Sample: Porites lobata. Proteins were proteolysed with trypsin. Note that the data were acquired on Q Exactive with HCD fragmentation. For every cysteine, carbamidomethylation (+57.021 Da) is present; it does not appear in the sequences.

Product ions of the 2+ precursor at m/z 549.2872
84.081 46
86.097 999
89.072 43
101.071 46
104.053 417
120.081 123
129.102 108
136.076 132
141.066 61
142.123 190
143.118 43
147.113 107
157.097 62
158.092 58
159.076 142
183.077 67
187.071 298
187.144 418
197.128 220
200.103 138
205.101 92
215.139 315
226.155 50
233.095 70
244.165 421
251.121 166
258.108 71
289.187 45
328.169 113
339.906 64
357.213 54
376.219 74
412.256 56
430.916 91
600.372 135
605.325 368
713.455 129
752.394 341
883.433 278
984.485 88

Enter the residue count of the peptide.
11 residues in total.

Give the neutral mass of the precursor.
Neutral mass: 1096.560 Da; formula: (m/z − 1.00728) × 2.

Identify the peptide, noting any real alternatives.
#1 ITMFGTASAAK 99%

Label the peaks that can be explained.
84.081 (immonium K-NH3); 86.097 (immonium L/I); 104.053 (immonium M); 120.081 (immonium F); 129.102 (y1-H2O); 141.066 (int. GT-H2O); 147.113 (y1); 159.076 (int. GT); 187.144 (a2); 197.128 (b2-H2O); 205.101 (int. TM-CO); 215.139 (b2); 233.095 (int. TM); 289.187 (y3); 328.169 (b3-H2O); 376.219 (y4); 605.325 (y7); 752.394 (y8); 883.433 (y9); 984.485 (y10)

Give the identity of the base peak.
Identity of m/z 86.097: immonium L/I - the immonium ion of leucine or isoleucine.

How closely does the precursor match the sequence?
The mass error is +1.1 ppm, as the calculated m/z is 549.2866.